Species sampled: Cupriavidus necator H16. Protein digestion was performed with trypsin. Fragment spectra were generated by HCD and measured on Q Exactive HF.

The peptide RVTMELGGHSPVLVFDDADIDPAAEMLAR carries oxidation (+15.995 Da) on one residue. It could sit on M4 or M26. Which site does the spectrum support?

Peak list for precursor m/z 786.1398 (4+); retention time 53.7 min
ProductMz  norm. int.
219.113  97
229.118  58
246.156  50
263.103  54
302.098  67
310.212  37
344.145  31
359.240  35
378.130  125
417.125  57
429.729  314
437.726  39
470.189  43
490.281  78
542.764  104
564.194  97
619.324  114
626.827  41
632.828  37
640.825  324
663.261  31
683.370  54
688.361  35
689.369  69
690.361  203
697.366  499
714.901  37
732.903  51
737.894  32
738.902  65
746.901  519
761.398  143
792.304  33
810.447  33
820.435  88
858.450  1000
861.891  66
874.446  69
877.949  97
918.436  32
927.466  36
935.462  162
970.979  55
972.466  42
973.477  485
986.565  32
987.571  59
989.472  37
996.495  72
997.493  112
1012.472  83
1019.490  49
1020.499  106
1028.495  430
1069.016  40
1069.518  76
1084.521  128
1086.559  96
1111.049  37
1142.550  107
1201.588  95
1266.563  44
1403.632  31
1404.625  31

Compatible with b13++ at 697.366, b14++ at 746.901 and y8 at 858.450: M4. Not compatible: M26. The modified site is M4, giving RVTM(+15.99)ELGGHSPVLVFDDADIDPAAEMLAR.

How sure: near certain, 99%
Fragment annotation: 246.156 is y2, 359.240 is y3, 490.281 is y4, 619.324 is y5, 690.361 is y6, 761.398 is y7, 858.450 is y8, 429.729 is y8++, 973.477 is y9, 1086.559 is y10, 1201.588 is y11, 997.493 is b9, 1084.521 is b10, 542.764 is b10++, 640.825 is b12++, 697.366 is b13++, 746.901 is b14++, 820.435 is b15++, 877.949 is b16++, 935.462 is b17++, 970.979 is b18++, 1028.495 is b19++, 1142.550 is b21++, 972.466 is y18-NH3++, 688.361 is b13-H2O++, 737.894 is b14-H2O++, 1019.490 is b19-H2O++, 229.118 is internal DI, 263.103 is internal FD, 302.098 is internal DDA, 310.212 is internal PVL, 344.145 is internal DID, 378.130 is internal FDD, 417.125 is internal DDAD